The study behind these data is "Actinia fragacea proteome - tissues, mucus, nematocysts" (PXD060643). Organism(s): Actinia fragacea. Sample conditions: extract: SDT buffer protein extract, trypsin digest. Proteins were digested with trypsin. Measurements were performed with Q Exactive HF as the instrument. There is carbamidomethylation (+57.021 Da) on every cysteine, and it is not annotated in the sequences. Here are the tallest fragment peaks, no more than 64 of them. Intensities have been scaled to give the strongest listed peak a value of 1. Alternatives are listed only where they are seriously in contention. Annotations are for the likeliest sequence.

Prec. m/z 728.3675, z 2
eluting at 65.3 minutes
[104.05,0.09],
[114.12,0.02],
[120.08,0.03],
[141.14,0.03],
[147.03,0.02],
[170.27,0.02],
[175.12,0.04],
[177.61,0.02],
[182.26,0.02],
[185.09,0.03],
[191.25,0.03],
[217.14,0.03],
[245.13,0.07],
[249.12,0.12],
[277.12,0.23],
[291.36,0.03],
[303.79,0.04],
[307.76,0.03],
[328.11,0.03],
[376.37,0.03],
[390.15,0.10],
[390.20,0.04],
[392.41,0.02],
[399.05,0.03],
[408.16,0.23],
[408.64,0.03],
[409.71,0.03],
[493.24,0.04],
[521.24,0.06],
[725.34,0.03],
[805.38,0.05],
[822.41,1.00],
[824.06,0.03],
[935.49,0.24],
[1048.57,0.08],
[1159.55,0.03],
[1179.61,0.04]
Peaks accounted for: y1 +R (175.12) | y8 (822.41) | y9 +L (935.49) | y10 +L (1048.57) | y11 +M (1179.61) | b2 +EF (277.12) | b3 +M (408.16) | b4 +L (521.24) | y8-NH3 (805.38) | b3-H2O (390.15) | a2 (249.12) | a4 (493.24) | ML-CO internal (217.14) | ML internal (245.13) | imm M (104.05) | imm F (120.08)
Best candidate: EFMLLPTGASSFR (secure)
PTMs: none; Calculated monoisotopic mass: 1454.7228 Da; Mass error: -1.6 ppm; Intensity explained: 80%; Bond coverage: 5 of 12; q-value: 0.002; Protein: Enolase (LOC116297526, A0A6P8I1G4); Location: 213-225; Cleavage: one end was not made by the enzyme; Order not shown by the fragments: E1-F2, P6-F12